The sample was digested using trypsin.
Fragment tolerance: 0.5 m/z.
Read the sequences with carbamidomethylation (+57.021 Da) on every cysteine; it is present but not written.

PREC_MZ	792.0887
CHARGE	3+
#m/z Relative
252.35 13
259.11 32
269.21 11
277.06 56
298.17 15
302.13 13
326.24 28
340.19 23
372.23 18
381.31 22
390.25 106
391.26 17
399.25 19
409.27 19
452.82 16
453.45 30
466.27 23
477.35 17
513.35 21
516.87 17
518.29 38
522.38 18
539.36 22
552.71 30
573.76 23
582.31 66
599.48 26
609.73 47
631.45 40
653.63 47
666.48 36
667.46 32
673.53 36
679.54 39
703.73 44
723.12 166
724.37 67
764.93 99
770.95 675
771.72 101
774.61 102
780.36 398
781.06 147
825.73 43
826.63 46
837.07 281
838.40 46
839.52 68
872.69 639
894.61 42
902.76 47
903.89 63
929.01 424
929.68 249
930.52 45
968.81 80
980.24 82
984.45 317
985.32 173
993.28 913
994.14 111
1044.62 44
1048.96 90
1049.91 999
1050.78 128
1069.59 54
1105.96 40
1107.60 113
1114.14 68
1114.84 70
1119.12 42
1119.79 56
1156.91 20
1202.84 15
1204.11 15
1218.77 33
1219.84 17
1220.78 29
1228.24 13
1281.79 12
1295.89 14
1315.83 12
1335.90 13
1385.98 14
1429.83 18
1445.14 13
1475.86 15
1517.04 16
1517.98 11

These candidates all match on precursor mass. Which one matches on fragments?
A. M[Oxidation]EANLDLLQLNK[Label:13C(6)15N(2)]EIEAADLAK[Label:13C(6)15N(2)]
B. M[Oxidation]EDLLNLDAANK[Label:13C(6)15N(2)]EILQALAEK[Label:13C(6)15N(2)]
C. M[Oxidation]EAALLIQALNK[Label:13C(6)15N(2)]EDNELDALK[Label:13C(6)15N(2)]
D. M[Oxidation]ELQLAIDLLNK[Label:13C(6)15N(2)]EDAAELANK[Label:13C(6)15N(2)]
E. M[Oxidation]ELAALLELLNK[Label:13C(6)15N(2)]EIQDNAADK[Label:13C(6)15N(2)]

Final answer: D, M[Oxidation]ELQLAIDLLNK[Label:13C(6)15N(2)]EDAAELANK[Label:13C(6)15N(2)].

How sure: secure
Explained peaks: 1049.91: y_19^2, 993.28: y_18^2, 872.69: y_16^2, 929.01: y_17^2, 780.36: y_14^2, 984.45: y_18-18^2 or y_18-17^2, 837.07: y_15^2, 723.12: y_13^2, 390.25: b_3, 839.52: y_8, 1114.14: y_20^2, 724.37: y_7, 277.06: b_2, 653.63: y_6, 1044.62: b_19-18^2, 631.45: b_5, 518.29: b_4, 666.48: y_12^2, 1218.77: y_11, 259.11: b_2-18, 453.45: y_4, 340.19: y_3, 1219.84: y_11 M+1, 391.26: b_3 M+1